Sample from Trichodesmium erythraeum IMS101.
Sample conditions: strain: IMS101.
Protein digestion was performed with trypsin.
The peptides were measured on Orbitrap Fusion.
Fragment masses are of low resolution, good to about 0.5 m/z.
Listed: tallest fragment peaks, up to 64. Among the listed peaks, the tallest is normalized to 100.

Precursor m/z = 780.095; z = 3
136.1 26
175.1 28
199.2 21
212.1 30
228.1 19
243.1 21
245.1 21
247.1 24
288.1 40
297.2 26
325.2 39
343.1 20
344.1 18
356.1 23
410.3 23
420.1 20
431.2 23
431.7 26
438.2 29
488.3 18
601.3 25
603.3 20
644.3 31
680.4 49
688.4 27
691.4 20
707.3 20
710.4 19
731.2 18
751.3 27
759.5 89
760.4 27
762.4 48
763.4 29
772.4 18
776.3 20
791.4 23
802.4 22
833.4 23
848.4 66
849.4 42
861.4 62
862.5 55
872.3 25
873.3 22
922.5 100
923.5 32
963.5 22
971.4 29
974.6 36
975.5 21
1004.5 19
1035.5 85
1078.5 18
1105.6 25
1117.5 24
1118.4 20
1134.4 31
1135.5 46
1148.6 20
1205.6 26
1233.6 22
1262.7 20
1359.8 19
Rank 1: IGRPPGLAVLMVGDNPASGVYVR (secure, 98%)
Mods: none
Molecular formula: C104H172N30O29S
Calculated monoisotopic mass: 2337.2627 Da
Matched intensity: 34%
Source protein: Bifunctional protein FolD (folD, Q10X46)
Location: 29-51
Organism: Trichodesmium erythraeum
Measured neutral mass: 2337.263 Da
Order not fixed by the main ion series: I1-L7, G13-N15, G19-V22
Fragment ions:
175.1  y1
297.2  y5++
680.4  y6
751.3  y7
848.4  y8
1134.4  y11
1233.6  y12
691.4  b7
762.4  b8
861.4  b9
431.7  b9++
974.6  b10
488.3  b10++
1105.6  b11
603.3  b12++
1117.5  y11-NH3
136.1  immonium Y
763.4  b8 13C
849.4  y8 13C
975.5  b10 13C
1118.4  y11-NH3 13C